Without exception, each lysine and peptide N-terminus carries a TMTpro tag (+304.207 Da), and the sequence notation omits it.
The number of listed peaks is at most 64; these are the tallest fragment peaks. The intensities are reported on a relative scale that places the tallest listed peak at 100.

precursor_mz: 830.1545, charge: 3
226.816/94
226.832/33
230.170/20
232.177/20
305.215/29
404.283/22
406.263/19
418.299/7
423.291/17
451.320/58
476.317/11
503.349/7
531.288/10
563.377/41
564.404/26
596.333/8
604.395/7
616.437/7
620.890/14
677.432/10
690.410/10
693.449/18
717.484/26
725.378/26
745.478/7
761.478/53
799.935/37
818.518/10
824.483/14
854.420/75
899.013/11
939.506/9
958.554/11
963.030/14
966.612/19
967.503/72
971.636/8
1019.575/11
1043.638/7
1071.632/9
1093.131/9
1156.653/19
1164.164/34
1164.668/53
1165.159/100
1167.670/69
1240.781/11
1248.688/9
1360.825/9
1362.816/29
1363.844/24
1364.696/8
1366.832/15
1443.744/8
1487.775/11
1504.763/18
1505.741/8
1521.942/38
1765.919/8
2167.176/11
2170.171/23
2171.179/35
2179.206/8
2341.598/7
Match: TW[Trp->Kynurenin]EEIPALDKELK (confidence 0.90)
Mods: oxidation to kynurenine on W2
Elemental formula: C95[13C]21H189N19[15N]6O33
Calculated mass: 2487.4406 Da
Bond coverage: 11 of 12
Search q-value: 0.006
Organism: Escherichia coli
Fragment annotation:
451.320  y1
564.404  y2
693.449  y3
563.377  y4(2+)
1240.781  y5
620.890  y5(2+)
677.432  y6(2+)
1521.942  y8
761.478  y8(2+)
406.263  b1
596.333  b2
725.378  b3
854.420  b4
967.503  b5
1248.688  b8
963.030  b11(2+)
1019.575  b12(2+)
939.506  a5
824.483  prec-NH3(3+)
958.554  internal-PALDKE
305.215  tag ion

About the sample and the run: The protease here was trypsin. MS used: Orbitrap Fusion Lumos.